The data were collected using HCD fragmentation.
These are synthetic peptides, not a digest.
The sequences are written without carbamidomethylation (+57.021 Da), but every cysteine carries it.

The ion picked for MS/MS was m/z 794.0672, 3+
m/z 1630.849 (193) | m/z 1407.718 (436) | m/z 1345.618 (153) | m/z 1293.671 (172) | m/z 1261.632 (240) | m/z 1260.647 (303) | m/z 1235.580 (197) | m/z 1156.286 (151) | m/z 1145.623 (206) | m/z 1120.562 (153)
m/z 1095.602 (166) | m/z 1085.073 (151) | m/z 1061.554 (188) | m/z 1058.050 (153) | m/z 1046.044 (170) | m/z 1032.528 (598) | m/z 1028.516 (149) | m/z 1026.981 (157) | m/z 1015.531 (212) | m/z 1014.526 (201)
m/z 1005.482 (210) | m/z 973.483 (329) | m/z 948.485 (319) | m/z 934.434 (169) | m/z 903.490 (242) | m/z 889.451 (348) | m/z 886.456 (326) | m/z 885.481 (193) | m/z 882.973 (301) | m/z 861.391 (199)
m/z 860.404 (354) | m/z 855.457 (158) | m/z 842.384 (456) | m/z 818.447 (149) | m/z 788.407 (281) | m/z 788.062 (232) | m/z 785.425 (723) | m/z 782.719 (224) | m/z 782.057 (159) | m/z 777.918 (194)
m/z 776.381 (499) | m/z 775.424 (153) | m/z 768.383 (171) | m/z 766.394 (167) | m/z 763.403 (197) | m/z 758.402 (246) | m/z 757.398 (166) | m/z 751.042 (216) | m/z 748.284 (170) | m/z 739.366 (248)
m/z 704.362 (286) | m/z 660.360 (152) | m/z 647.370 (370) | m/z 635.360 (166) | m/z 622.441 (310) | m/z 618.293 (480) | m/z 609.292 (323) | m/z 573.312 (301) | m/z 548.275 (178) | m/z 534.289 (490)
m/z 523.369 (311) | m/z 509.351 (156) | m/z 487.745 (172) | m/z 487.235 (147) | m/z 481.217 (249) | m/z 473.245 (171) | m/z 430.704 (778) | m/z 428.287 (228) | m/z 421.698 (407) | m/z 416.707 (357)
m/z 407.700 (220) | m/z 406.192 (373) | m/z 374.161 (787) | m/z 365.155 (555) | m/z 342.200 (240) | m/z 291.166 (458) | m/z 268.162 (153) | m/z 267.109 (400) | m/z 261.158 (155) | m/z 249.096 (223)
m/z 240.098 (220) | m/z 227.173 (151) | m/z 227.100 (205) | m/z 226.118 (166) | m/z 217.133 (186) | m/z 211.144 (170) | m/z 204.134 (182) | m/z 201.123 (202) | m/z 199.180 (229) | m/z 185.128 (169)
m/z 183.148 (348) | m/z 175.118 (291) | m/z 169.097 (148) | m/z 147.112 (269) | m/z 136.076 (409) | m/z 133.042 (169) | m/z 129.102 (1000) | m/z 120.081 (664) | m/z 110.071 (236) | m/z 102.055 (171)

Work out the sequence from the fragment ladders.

Neutral precursor mass: 2379.180 Da, from m/z 794.0672 at charge 3+.

The y ions, taken from the C-terminus, build up from water plus a proton (19.018):
y1 147.112: +128.094 = K
y2 204.134: +57.022 = G
y3 291.166: +87.032 = S
y4 406.192: +115.026 = D
y5 534.289: +128.097 = K
y6 647.370: +113.081 = L/I
y7 775.424: +128.054 = Q
y8 903.490: +128.066 = Q
y9 1032.528: +129.038 = E
y10 1145.623: +113.095 = L/I
y11 1260.647: +115.024 = D
y12 1407.718: +147.071 = F
Subtract the last y ion from the whole peptide (MH+): 972.47 = a gap (residues unknown)

We read the b series from the N-terminus, starting from a proton (1.007):
b2 267.109: +266.102 = possibly E + H (order not shown)
b 860.404: +593.295 = a gap (residues unknown)
b 973.483: +113.079 = L/I
b 1120.562: +147.079 = F
b 1235.580: +115.018 = D

From these steps alone: [gap 266.102][gap 593.295]LFDLEQQLKDSGK. L is written for L/I.

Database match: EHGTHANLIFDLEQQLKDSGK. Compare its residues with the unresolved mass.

- EH: calculated 266.102, observed 266.102
- GTHANL: calculated 593.292, observed 593.295
Peptide mass: 2379.182 Da (calculated).

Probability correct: 99%
Fragment matches: 102.055: a1; 110.071: imm. H; 120.081: imm. F; 129.102: y1-18; 147.112: y1; 199.180: LI-28 internal; 204.134: y2; 227.173: LI internal; 249.096: b2-18; 261.158: IF internal; 267.109: b2; 291.166: y3; 365.155: b7-18^2; 374.161: b7^2; 406.192: y4; 421.698: b8-18^2; 430.704: b8^2; 534.289: y5; 573.312: y10^2; 609.292: b11-18^2; 618.293: b11^2; 647.370: y6; 704.362: y12^2; 739.366: b13^2; 758.402: y7-17; 775.424: y7; 788.062: precursor-18^3; 788.407: precursor-17^3; 842.384: b8-18; 860.404: b8; 885.481: y8-18; 886.456: y8-17; 903.490: y8; 973.483: b9; 1014.526: y9-18; 1015.531: y9-18 M+1; 1032.528: y9; 1120.562: b10; 1145.623: y10; 1235.580: b11; 1260.647: y11; 1407.718: y12